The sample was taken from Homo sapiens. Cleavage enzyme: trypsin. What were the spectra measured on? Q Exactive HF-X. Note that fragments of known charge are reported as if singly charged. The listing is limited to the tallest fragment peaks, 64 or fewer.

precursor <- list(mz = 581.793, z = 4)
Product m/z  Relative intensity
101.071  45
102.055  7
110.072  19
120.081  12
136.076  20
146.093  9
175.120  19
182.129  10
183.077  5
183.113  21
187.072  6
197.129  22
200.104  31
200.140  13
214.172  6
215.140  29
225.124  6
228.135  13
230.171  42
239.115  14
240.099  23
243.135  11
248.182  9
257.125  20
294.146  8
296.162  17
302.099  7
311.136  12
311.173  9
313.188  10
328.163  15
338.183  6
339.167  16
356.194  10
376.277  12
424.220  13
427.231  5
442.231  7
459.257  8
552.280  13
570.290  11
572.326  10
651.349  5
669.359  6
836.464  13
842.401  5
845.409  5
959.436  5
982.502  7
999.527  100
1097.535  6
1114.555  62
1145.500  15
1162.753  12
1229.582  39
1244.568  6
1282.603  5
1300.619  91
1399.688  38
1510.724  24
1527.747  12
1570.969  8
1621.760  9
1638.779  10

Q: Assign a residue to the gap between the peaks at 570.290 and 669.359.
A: A gap of 99.069 fits valine (V), residue mass 99.068.

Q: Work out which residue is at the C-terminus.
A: That is arginine (R).

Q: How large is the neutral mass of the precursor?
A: Subtract 1.00728 from the m/z and multiply the result by 4: 2323.143 Da.

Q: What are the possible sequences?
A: ELAQQVQQVADDYGK[+229.1629]C[+57.0215]SR
Est. probability: 0.99

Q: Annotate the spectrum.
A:
y1+ 175.120
y5+ 836.464
y6+ 999.527
y7+ 1114.555
y8+ 1229.582
y9+ 1300.619
y10+ 1399.688
y11+ 1527.747
b2+ 243.135
b4+ 442.231
b5+ 570.290
b6+ 669.359
y6-NH3+ 982.502
y7-NH3+ 1097.535
y9-H2O+ 1282.603
y11-NH3+ 1510.724
y12-NH3+ 1638.779
b2-H2O+ 225.124
b3-H2O+ 296.162
b4-H2O+ 424.220
b5-H2O+ 552.280
b6-H2O+ 651.349
a1+ 102.055
a2+ 215.140
int(AD) 187.072
int(AQ) 200.104
int(QV-CO) 200.140
int(QV) 228.135
int(QQ) 257.125
int(ADD) 302.099
int(LAQ) 313.188
int(AQQ) 328.163
int(QQV) 356.194
int(AQQV) 427.231
immonium Q 101.071
immonium Y 136.076
cleaved tag 230.171

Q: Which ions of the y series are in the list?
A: y1, y5, y6, y7, y8, y9, y10 and y11.

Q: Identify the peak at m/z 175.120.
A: What appears at m/z 175.120 is y1+, namely the last residue (R), charge 1+.

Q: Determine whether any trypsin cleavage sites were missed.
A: Missed after K15; count 1.